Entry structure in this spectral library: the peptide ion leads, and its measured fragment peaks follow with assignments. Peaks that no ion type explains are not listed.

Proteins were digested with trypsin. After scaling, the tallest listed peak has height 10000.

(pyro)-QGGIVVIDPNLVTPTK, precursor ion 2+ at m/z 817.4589
129.102   709 "y1-H2O"; 130.087   251 "y1-NH3";
143.118   1702 "internal-GI-CO"; 147.113   657 "y1";
171.113   374 "internal-GI"; 171.149   702 "internal-VV-CO";
173.128   294 "internal-VT-CO"; 199.144   601 "internal-VV";
200.141   372 "internal-NL-CO"; 201.122   323 "internal-VT";
212.102   365 "internal-PN"; 228.136   539 "internal-NL";
248.160   310 "y2"; 311.171   10000 "a4";
325.187   1416 "internal-PNL"; 327.204   439 "y3-H2O";
339.166   9800 "b4"; 345.213   2336 "y3";
410.241   3179 "a5"; 424.254   733 "internal-PNLV";
438.234   7847 "b5"; 446.259   2795 "y4";
525.301   724 "internal-PNLVT"; 537.305   2388 "b6";
869.508   5396 "y8"; 984.538   3665 "y9";
1097.618   3975 "y10"; 1196.691   2622 "y11";
1295.741   467 "y12"
Chance of being right: 0.99

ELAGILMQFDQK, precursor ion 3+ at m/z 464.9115
101.071   4214 "immonium Q"; 102.055   1058 "a1";
104.053   10000 "immonium M"; 120.081   3682 "immonium F";
129.066   1071 "internal-AG"; 129.102   3406 "y1-H2O";
130.086   1076 "y1-NH3"; 143.118   1880 "internal-GI-CO";
147.113   1436 "y1"; 171.112   424 "internal-GI";
215.139   2532 "a2"; 217.136   493 "internal-LM-CO";
242.150   2240 "internal-LAG"; 243.134   1173 "b2";
244.093   409 "internal-DQ"; 245.131   345 "internal-LM";
257.161   2242 "y2-H2O"; 258.144   5049 "y2-NH3";
260.106   1439 "internal-MQ"; 275.171   3093 "y2";
284.197   330 "internal-GIL"; 296.161   2654 "b3-H2O";
353.181   3259 "b4-H2O"; 355.233   393 "internal-LAGI";
371.192   2003 "b4"; 390.198   2050 "y3";
391.160   540 "internal-QFD"; 456.279   1656 "a5";
484.275   1493 "b5"; 537.266   3330 "y4";
647.315   1368 "y5-H2O"; 648.296   2864 "y5-NH3";
665.329   1671 "y5"; 796.369   1896 "y6"
Chance of being right: 0.99

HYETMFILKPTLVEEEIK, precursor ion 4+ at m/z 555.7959
171.113   1809 "internal-PT-CO"; 181.097   2192 "internal-PT-H2O";
199.108   2754 "internal-PT"; 215.139   1841 "internal-TL";
226.155   1718 "internal-KP"; 233.165   3357 "internal-FI-CO";
241.081   1575 "internal-EE-H2O"; 242.187   2703 "y2-H2O";
259.094   1884 "internal-EE"; 260.197   7969 "y2";
261.158   2131 "internal-FI"; 273.133   3933 "a2";
301.129   9985 "b2"; 412.160   3716 "b3-H2O";
440.284   1957 "internal-LKPT"; 513.212   9312 "b4-H2O";
518.278   6040 "y4"; 531.219   3760 "b4";
629.320   2705 "y5-H2O"; 647.320   8281 "y5";
662.261   6875 "b5"; 746.394   3838 "y6";
809.328   8076 "b6"; 922.407   4224 "b7";
1035.485   3035 "b8"; 1057.578   10000 "y9"
Chance of being right: 0.99

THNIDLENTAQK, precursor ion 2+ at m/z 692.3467
101.071   278 "immonium Q"; 110.071   1508 "immonium H";
129.102   1290 "y1-H2O"; 130.086   335 "y1-NH3";
147.112   1420 "y1"; 211.119   1222 "a2";
216.097   358 "internal-NT"; 221.102   342 "b2-H2O";
239.114   10000 "b2"; 252.109   388 "internal-HN";
257.161   930 "y2-H2O"; 258.143   1377 "y2-NH3";
275.170   747 "y2"; 335.142   218 "b3-H2O";
346.208   668 "y3"; 353.157   3125 "b3";
438.248   302 "a4"; 447.257   381 "y4";
466.238   292 "b4"; 510.740   308 "b9-H2O++";
561.299   885 "y5"; 581.264   811 "b5";
641.826   1235 "y11++"; 690.335   402 "y6";
803.419   753 "y7"; 823.394   379 "b7";
918.452   1816 "y8"; 937.427   225 "b8";
1031.526   1088 "y9"; 1109.525   277 "b10";
1128.545   875 "y10-NH3"; 1145.576   3875 "y10"
Chance of being right: 0.99

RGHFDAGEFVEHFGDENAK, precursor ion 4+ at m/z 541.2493
84.045   1492 "immonium E-H2O"; 84.080   3889 "immonium K-NH3";
110.069   6401 "immonium H"; 120.077   10000 "immonium F";
130.083   2086 "y1-NH3"; 197.099   1531 "b2-NH3";
218.146   1316 "y2"; 244.089   1622 "internal-DAG";
307.143   3567 "b5++"; 315.166   1169 "y3-NH3";
320.120   1345 "internal-FGD"; 323.195   4822 "a3";
351.183   7280 "b3"; 366.174   1331 "internal-VEH";
371.169   1409 "b7++"; 373.134   1172 "internal-DAGE";
443.225   1024 "y4-H2O"; 457.180   1501 "internal-GHFD";
509.229   1169 "b9++"; 596.263   1455 "b5-NH3";
613.282   2876 "b5"; 633.273   1608 "y6";
741.343   2343 "b7"; 780.356   1038 "y7";
842.369   1038 "b15-H2O++"; 851.363   1068 "b15++";
870.385   1355 "b8"; 1245.583   1608 "b11"
Chance of being right: 0.99

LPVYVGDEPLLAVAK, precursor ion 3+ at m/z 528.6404
129.102   5405 "y1-H2O"; 130.086   2389 "y1-NH3";
136.076   6509 "immonium Y"; 147.113   5791 "y1";
169.133   1000 "internal-PV-CO"; 173.055   892 "internal-GD";
183.149   6035 "a2"; 197.129   1498 "internal-PV";
211.144   2588 "b2"; 218.150   5957 "y2";
235.145   1525 "internal-VY-CO"; 263.140   1598 "internal-VY";
310.212   1143 "b3"; 317.220   1965 "y3";
324.227   1370 "internal-PLL"; 360.190   1957 "internal-PVY";
388.256   7017 "y4"; 395.265   2233 "internal-PLLA";
459.262   4070 "internal-PVYV"; 473.276   2542 "b4";
501.340   10000 "y5"; 572.344   1526 "b5";
614.424   6475 "y6"; 711.478   6958 "y7";
744.389   2566 "b7"; 873.438   4958 "b8"
Chance of being right: 0.99